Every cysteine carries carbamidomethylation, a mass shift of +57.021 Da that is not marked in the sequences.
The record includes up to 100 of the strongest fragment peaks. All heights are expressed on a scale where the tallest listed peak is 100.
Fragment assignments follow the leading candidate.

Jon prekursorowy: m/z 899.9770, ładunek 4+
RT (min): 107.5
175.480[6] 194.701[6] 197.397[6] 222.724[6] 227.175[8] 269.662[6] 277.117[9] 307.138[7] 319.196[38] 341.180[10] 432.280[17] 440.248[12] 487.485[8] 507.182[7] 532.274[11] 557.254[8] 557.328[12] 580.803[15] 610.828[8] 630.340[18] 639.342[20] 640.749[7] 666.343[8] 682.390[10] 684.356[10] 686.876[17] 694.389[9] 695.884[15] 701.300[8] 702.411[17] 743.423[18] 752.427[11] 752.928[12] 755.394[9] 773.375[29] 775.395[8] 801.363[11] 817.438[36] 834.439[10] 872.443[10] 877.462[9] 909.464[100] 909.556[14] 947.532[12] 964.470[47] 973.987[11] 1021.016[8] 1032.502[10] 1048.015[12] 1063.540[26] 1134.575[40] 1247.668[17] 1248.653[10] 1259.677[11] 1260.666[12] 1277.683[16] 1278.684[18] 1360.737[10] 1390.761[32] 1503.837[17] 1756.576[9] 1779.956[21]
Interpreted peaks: {"int LL": 227.175, "int FE": 277.117, "y3": 319.196, "b4-18": 341.180, "y4": 432.280, "b5-18": 440.248, "y10^2": 532.274, "b6": 557.328, "b12-18^2": 580.803, "b13-18^2": 630.340, "b13^2": 639.342, "b14-18^2": 686.876, "b14^2": 695.884, "y7": 702.411, "b15-18^2": 743.423, "b15^2": 752.427, "b15^2 13C": 752.928, "y8": 817.438, "y18-64^2": 877.462, "y18^2": 909.464, "y9": 964.470, "y19^2": 973.987, "y10": 1063.540, "y11": 1134.575, "y12": 1247.668, "b13-18": 1259.677, "y24^2": 1260.666, "b13": 1277.683, "b13 13C": 1278.684, "y13": 1360.737, "b14": 1390.761, "b15": 1503.837, "b17": 1779.956}
Proposed peptide: GITSVVPSHQATVLLFEPSN(+0.98)GTLLAVM(+15.99)DGNVITAK (prob. 80%); something unlisted (prob. 20%)
Precursor neutral mass: 3595.879 Da

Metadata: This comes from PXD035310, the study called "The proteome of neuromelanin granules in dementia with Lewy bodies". Sample from Homo sapiens. The digest was prepared with trypsin. Instrument: Orbitrap Fusion Lumos; fragmentation: HCD.